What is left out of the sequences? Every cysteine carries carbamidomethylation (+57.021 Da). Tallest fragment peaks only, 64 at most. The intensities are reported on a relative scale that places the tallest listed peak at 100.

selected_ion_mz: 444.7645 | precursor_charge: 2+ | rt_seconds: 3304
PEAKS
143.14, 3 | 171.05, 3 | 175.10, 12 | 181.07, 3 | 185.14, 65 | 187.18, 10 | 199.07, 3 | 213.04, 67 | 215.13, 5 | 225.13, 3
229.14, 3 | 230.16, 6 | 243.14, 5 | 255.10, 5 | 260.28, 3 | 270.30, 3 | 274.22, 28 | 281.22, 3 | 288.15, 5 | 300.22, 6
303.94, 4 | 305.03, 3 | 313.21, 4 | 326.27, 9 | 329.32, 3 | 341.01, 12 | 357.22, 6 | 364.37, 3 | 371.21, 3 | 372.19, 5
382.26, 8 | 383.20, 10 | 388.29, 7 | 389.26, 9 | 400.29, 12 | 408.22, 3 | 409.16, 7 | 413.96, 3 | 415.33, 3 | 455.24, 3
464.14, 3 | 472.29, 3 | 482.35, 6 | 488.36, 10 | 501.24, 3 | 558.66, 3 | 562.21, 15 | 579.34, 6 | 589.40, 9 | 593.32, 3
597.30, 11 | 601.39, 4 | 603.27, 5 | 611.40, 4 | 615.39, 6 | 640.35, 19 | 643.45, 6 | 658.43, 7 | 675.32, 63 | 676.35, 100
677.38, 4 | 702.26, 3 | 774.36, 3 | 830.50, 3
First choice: VLSTVDVR - 99%
Modified residues: none
Theoretical neutral mass: 887.5076 Da
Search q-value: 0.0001
Observed mass: 887.514 Da
Identified fragments: 175.10 [y1] | 185.14 [a2] | 213.04 [b2] | 274.22 [y2] | 300.22 [b3] | 371.21 [y3-H2O] | 372.19 [y3-NH3] | 383.20 [b4-H2O] | 389.26 [y3] | 482.35 [b5-H2O] | 488.36 [y4] | 589.40 [y5] | 597.30 [b6-H2O] | 615.39 [b6] | 658.43 [y6-H2O] | 676.35 [y6] | 677.38 [y6 13C]

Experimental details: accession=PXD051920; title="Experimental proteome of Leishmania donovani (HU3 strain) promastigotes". The material is from Leishmania donovani. Deep proteome profiling of Leishmania donovani HU3 promastigotes used for proteogenomic re-annotation of the genome, including new protein-coding genes, N-terminal extensions and post-translational modifications. A single cultured sample was digested by different procedures (S-Trap or in-gel, trypsin or chymotrypsin) and analysed by LC-MS/MS; there are no experimental groups. Conditions of this sample: strain: HU3; material: promastigote cells; time: mid-logarithmic growth phase; medium: RPMI with 10% fetal bovine serum and hemin. enzyme=trypsin. Note that the instrument was LTQ Orbitrap Velos. Fragments were measured at unit resolution, so match them within 0.5 m/z.